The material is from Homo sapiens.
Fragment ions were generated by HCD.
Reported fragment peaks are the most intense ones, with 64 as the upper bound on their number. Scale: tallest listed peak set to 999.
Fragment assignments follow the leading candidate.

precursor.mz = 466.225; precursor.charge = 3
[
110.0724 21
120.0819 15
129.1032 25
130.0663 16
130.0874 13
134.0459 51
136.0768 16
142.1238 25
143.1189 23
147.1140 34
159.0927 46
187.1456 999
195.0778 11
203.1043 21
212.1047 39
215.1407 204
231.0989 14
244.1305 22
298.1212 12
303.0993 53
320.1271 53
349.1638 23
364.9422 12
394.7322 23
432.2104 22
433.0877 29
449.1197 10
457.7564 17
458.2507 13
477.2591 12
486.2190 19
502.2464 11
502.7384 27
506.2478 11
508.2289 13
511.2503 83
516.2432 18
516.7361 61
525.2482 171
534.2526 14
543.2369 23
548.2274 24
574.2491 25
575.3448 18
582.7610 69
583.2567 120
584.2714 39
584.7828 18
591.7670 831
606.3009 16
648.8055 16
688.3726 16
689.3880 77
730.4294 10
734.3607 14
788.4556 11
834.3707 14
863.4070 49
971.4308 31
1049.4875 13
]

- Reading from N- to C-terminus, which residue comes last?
  The residue is aspartate (D).

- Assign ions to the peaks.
  134.0459: y1 +D | 320.1271: y2 +W | 834.3707: y6 | 971.4308: y7 +H | 486.2190: y7^2+ | 543.2369: y8^2+ +N | 591.7670: y9^2+ +P | 215.1407: b2 +TI | 582.7610: y9-H2O^2+ | 583.2567: y9-NH3^2+ | 187.1456: a2 | 212.1047: int. PN | 349.1638: int. PNH | 477.2591: int. PNHK | 606.3009: int. PNHKE | 734.3607: int. PNHKEQ | 110.0724: Imm-H | 159.0927: Imm-W

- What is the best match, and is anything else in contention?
  TIPNHKEQEWD 99%